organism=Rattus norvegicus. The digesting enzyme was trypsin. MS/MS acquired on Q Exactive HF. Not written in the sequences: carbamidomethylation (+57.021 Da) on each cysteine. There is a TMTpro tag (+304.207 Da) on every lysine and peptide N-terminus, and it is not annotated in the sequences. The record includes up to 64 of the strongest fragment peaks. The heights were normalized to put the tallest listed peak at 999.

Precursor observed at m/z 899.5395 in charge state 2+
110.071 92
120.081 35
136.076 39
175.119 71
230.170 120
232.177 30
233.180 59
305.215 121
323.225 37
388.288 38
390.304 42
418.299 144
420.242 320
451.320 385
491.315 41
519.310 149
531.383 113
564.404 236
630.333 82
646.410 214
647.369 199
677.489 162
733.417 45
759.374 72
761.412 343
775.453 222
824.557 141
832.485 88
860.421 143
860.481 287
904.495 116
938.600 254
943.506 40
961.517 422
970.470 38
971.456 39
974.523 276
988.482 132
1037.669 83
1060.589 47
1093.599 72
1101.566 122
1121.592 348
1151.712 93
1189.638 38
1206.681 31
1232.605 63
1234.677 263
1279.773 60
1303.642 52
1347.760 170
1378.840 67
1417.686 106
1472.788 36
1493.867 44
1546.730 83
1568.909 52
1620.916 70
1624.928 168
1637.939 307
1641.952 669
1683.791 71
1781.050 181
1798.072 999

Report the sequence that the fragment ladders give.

Neutral precursor mass: 1797.064 Da, from m/z 899.5395 at charge 2+.

y series, C-terminal residue first, counted from water plus a proton (19.018):
y1 451.320: +432.302 = K(+304.21)
y2 564.404: +113.084 = L/I
y3 677.489: +113.085 = L/I
y4 824.557: +147.068 = F
y5 938.600: +114.043 = N
y6 1037.669: +99.069 = V
y7 1151.712: +114.043 = N
y8 1279.773: +128.061 = Q
y9 1378.840: +99.067 = V
Difference between MH+ and the last y ion: 419.23 = D with the terminal +304.21

Starting from a proton (1.007), the b series reads from the N-terminus:
b1 420.242: +419.235 = D with the terminal +304.21
b2 519.310: +99.068 = V
b3 647.369: +128.059 = Q
b4 761.412: +114.043 = N
b5 860.481: +99.069 = V
b6 974.523: +114.042 = N
b7 1121.592: +147.069 = F
b8 1234.677: +113.085 = L/I
b9 1347.760: +113.083 = L/I
Final b -> MH+ less water: 432.30 = K(+304.21)

Peptide match DVQNVNFLLK; calc. mass 1797.065 Da. The steps do not tell L from I, so the letters chosen there are not shown by the ladders.

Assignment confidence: confident
Fragment assignments: 120.08 is immonium F; 305.22 is cleaved tag; 420.24 is b1; 451.32 is y1; 491.32 is a2; 519.31 is b2; 564.40 is y2; 647.37 is b3; 677.49 is y3; 733.42 is a4; 761.41 is b4; 824.56 is y4; 832.49 is a5; 860.48 is b5; 938.60 is y5; 974.52 is b6; 1037.67 is y6; 1093.60 is a7; 1121.59 is b7; 1151.71 is y7; 1206.68 is a8; 1234.68 is b8; 1279.77 is y8; 1347.76 is b9; 1378.84 is y9; 1798.07 is precursor